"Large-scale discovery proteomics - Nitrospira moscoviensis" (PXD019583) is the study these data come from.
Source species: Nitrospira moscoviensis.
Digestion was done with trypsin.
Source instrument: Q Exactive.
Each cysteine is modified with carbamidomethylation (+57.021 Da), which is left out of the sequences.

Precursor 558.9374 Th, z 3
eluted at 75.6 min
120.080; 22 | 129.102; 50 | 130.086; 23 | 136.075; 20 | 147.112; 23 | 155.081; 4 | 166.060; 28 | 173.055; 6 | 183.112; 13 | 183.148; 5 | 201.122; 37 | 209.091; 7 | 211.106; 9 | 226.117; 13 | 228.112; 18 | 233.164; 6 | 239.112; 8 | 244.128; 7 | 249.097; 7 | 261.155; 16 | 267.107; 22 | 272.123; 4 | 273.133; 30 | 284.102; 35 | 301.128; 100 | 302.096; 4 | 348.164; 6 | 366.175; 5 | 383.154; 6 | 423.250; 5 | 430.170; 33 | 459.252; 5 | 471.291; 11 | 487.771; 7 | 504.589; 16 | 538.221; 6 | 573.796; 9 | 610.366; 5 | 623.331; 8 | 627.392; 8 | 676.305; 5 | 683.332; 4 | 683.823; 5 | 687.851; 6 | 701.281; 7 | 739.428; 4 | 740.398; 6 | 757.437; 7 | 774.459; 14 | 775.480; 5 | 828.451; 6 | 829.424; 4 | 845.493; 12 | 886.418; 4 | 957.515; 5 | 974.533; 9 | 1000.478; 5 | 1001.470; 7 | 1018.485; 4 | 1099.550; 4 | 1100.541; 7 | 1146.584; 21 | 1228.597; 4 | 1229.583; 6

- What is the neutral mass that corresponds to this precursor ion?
  By the relation M = (m/z − 1.00728) × 3, M is 1673.790 Da.

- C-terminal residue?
  K, lysine.

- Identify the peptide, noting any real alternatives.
    YHEVGDEAFRPLNK | strong, 90%

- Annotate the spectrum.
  {"Imm-F": 120.080, "y1-H2O": 129.102, "y1-NH3": 130.086, "Imm-Y": 136.075, "y1": 147.112, "internal-GD": 173.055, "internal-HE-CO": 239.112, "y2-NH3": 244.128, "internal-HE-H2O": 249.097, "y2": 261.155, "internal-HE": 267.107, "internal-VGD": 272.123, "a2": 273.133, "b2": 301.128, "internal-GDE": 302.096, "internal-HEV-H2O": 348.164, "internal-HEV": 366.175, "y7++": 423.250, "b3": 430.170, "y4": 471.291, "y8++": 487.771, "y13+++": 504.589, "y10++": 573.796, "y5-NH3": 610.366, "y11++": 623.331, "y5": 627.392, "y12++": 687.851, "b6": 701.281, "y6-NH3": 757.437, "y6": 774.459, "y7": 845.493, "y8-NH3": 957.515, "y8": 974.533, "y10": 1146.584}